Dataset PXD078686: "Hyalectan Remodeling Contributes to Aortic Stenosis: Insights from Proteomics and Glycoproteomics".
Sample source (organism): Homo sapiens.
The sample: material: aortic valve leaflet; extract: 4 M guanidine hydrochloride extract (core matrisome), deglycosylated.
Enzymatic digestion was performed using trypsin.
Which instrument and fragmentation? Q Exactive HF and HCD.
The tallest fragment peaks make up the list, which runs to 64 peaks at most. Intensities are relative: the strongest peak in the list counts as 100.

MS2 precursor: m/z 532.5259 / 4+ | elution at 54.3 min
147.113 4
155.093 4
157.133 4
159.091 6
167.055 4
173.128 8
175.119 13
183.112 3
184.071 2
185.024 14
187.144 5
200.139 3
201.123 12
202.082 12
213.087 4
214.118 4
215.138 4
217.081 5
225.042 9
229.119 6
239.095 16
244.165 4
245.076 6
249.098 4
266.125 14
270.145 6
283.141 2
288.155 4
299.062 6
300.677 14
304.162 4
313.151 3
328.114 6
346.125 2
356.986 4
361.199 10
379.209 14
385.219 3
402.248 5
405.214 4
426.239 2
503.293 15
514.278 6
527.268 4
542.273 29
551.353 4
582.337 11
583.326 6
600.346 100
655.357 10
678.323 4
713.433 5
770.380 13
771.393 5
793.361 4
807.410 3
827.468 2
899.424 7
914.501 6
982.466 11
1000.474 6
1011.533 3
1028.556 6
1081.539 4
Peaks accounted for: int TV-CO = 173.128 | y1 = 175.119 | int TV-H2O = 183.112 | int NS-H2O = 184.071 | int TV = 201.123 | int NS = 202.082 | int VN = 214.118 | int DE-CO = 217.081 | int ID = 229.119 | int DE = 245.076 | b2-NH3 = 249.098 | b2 = 266.125 | y5^2 = 300.677 | int PTN = 313.151 | int DET-H2O = 328.114 | int DET = 346.125 | b3-H2O = 361.199 | b3 = 379.209 | y3-NH3 = 385.219 | y3 = 402.248 | int QLY = 405.214 | y4 = 503.293 | a4 = 514.278 | b4 = 542.273 | y5-H2O = 582.337 | y5-NH3 = 583.326 | y5 = 600.346 | b5 = 655.357 | y6 = 713.433 | b6 = 770.380 | y7 = 827.468 | b7 = 899.424 | y8 = 914.501 | b8-H2O = 982.466 | b8 = 1000.474 | y9 = 1028.556 | b9-H2O = 1081.539
Candidate: HQLYIDETVNSNIPTNLR (very high)
Elemental formula: C92H147N27O31 | Precursor error: -0.5 ppm | Explained intensity: 74% | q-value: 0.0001 | From protein: Fibrinogen beta chain (FGB, P02675) | Organism: Homo sapiens | Residues the ladder does not order: H1-Q2, N16-L17